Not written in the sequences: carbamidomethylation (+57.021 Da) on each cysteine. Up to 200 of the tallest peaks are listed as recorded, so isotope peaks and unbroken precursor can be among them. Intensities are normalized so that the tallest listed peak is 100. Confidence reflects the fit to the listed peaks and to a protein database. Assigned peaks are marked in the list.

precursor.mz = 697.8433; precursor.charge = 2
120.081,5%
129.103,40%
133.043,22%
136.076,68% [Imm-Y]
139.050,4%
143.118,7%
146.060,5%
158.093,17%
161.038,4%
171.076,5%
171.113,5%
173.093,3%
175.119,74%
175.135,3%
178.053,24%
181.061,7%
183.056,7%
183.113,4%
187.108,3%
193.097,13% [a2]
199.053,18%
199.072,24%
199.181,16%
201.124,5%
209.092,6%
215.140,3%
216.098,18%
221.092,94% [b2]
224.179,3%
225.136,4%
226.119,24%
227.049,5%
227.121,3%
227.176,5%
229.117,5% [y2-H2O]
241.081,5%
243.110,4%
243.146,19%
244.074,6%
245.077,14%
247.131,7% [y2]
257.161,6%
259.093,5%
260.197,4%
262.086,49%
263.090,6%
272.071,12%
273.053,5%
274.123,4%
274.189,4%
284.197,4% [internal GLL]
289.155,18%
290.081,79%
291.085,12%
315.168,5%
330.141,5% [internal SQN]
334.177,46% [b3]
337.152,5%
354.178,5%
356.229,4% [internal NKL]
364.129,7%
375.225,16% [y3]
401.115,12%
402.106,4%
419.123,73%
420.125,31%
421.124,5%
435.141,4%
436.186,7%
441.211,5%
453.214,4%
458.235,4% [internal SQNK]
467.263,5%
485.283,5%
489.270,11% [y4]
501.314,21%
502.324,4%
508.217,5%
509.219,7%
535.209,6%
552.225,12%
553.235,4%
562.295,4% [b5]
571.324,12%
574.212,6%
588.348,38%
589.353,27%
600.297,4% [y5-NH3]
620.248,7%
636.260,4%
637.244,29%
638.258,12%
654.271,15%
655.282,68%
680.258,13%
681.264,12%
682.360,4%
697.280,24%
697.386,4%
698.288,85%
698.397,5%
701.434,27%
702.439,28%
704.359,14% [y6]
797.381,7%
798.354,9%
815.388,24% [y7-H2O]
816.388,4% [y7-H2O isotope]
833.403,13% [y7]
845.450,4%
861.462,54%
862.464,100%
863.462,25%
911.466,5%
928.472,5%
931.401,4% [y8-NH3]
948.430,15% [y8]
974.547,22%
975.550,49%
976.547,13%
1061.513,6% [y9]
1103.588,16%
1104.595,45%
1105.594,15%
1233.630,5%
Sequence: YGLLDESQNKLD - 99%
Modifications: none | Chemical formula: C60H95N15O23 | Error: -0.3 ppm | Intensity explained: 18% | Order not shown by the fragments: Y1-G2, S7-Q8, L11-D12

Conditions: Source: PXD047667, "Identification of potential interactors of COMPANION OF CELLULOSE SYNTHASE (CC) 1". Source organism: Arabidopsis thaliana. 10-day liquid-grown seedlings; microsomal fraction, GFP-Trap agarose immunoprecipitation, on-bead trypsin digestion, C18 desalting; LC-MS/MS on Q Exactive HF. Recorded for this sample: material: seedlings; time: 10 days growth; medium: liquid half-strength Murashige and Skoog with 1% sucrose; extract: microsomal fraction, anti-GFP immunoprecipitation. Cleaved with trypsin. The mass spectrometer used was Q Exactive HF, with HCD as the fragmentation method.